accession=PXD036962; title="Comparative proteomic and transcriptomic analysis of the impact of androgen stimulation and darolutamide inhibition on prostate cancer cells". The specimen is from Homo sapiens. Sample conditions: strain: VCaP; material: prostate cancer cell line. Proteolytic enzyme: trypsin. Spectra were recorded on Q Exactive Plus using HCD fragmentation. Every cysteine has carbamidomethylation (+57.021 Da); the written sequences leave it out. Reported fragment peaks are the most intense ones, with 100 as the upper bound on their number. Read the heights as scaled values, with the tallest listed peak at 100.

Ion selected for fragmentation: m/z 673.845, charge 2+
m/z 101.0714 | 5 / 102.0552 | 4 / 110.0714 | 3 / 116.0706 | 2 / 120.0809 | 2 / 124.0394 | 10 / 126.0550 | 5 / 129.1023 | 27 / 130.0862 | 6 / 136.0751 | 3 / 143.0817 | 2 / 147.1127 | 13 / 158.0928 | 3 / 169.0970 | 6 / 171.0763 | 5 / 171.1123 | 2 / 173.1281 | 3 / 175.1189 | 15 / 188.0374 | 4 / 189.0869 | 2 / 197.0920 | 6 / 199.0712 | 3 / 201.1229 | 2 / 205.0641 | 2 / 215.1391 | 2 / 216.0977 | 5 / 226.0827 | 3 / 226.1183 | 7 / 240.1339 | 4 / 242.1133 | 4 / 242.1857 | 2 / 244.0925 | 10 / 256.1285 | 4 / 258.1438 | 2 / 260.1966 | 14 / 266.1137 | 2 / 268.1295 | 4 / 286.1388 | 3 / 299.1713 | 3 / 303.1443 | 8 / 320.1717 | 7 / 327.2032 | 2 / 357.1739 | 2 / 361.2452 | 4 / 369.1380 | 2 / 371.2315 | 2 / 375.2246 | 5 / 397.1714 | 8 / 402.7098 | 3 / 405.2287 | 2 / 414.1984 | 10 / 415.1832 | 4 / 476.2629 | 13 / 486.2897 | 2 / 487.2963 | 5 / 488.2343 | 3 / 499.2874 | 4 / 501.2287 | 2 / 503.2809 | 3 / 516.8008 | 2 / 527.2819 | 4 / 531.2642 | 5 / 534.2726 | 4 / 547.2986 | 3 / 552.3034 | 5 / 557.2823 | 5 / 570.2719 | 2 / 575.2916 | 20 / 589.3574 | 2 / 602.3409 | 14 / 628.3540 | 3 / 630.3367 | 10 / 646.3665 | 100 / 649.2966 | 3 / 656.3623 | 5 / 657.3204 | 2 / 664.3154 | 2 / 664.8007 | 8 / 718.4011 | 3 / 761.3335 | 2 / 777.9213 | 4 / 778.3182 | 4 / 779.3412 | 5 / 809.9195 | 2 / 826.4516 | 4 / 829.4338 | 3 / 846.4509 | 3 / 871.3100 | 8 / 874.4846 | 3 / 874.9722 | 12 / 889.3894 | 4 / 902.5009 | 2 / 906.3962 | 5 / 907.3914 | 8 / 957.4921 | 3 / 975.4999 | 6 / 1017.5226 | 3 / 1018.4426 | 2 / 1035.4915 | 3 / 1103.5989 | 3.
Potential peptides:
- NEKEQELDTLK (0.99)
Modifications: none
Chemical formula: C56H95N15O23
Monoisotopic mass: 1345.6725 Da
Share of listed intensity explained: 23%
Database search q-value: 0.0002
Precursor neutral mass: 1345.675 Da
Order not shown by the fragments: N1-E2
Ions assigned: immonium Q (101.0714), immonium E (102.0552), y1-H2O (129.1023), y1-NH3 (130.0862), y1 (147.1127), a2 (216.0977), b2-H2O (226.0827), y2-H2O (242.1857), b2 (244.0925), y2 (260.1966), y3 (361.2452), y4 (476.2629), b4 (501.2287), y9^2 (552.3034), y5 (589.3574), y6 (718.4011), y7-NH3 (829.4338), y7 (846.4509), y8-H2O (957.4921), y8 (975.4999), y9 (1103.5989)